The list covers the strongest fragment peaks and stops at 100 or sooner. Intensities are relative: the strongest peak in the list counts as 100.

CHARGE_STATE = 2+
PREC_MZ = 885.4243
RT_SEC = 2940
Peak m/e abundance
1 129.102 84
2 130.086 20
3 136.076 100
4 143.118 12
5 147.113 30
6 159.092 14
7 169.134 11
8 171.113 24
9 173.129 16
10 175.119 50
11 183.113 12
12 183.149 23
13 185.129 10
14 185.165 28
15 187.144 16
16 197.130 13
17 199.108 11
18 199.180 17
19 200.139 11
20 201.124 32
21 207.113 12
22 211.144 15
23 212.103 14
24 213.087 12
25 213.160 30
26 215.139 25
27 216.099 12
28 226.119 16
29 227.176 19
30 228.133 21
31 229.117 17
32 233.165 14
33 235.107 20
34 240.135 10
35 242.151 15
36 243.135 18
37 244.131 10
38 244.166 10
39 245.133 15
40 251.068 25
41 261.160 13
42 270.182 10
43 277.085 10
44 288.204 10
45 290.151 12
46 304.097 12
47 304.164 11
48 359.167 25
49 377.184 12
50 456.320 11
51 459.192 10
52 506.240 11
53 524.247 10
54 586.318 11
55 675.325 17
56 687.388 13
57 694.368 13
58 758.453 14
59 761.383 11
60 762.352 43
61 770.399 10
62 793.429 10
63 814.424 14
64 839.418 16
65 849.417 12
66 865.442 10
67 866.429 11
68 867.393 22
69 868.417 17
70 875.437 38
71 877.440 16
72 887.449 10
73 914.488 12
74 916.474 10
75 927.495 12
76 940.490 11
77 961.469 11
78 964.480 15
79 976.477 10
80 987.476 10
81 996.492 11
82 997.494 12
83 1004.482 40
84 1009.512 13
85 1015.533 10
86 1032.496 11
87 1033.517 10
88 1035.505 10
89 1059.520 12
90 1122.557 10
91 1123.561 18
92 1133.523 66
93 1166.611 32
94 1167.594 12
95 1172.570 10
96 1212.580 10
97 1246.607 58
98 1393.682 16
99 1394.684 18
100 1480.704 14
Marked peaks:
* 175.119 = y1+ +R
* 675.325 = y5+
* 762.352 = y6+ +S
* 875.437 = y7+ +L
* 1004.482 = y8+ +E
* 1133.523 = y9+ +E
* 1246.607 = y10+ +L
* 1393.682 = y11+ +F
* 1480.704 = y12+ +S
* 290.151 = b3+ +AAF
* 377.184 = b4+ +S
* 524.247 = b5+ +F
* 359.167 = b4-H2O+
* 506.240 = b5-H2O+
* 1394.684 = y11+ isotope
Top candidate: AAFSFLEELSSEFHR
Match confidence: high
Formula: C81H116N20O25 | Monoisotopic mass: 1768.8420 Da | Cleavages seen: 9 of 14 | Observed mass: 1768.834 Da

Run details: Species of origin: Pocillopora acuta. The proteins had been digested by trypsin. Acquisition: HCD on Q Exactive HF.